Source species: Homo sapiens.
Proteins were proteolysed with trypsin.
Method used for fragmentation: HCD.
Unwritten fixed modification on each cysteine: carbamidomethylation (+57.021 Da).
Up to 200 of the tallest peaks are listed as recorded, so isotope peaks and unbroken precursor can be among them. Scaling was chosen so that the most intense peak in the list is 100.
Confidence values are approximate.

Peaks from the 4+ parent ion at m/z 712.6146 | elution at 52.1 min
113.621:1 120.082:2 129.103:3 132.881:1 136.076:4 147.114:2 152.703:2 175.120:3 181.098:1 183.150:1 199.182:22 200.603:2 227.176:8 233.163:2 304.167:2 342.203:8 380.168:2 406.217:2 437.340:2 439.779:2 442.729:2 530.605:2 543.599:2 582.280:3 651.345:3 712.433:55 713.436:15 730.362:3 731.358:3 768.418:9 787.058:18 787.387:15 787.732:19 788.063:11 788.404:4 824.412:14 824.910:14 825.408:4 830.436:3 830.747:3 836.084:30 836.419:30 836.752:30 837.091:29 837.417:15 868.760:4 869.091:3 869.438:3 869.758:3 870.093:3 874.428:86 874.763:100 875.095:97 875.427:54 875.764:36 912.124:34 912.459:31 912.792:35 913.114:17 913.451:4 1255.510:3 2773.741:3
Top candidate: ILDFGLARQADSEMTGYVVTRWYR (good)
Modifications: none
Monoisotopic mass: 2846.4174 Da
Error: +4.2 ppm
Cleavages seen: 7 of 23
From protein: Mitogen-activated protein kinase 12 (MAPK12, P53778)
Residues: 169-192
Organism: Homo sapiens
Observed mass: 2846.429 Da
Interpreted peaks: 175.120 y1 | 824.412 y13^2 | 730.362 y18^3 | 787.058 y20^3 | 836.084 y21^3 | 874.428 y22^3 | 912.124 y23^3 | 227.176 b2 | 342.203 b3 | 199.182 a2 | 120.082 F immonium | 136.076 Y immonium | 787.387 y20^3 13C | 824.910 y13^2 13C | 825.408 y13^2 13C2 | 836.419 y21^3 13C | 836.752 y21^3 13C2 | 837.091 y21^3 13C3 | 874.763 y22^3 13C | 875.095 y22^3 13C2 | 875.427 y22^3 13C3 | 912.459 y23^3 13C | 912.792 y23^3 13C2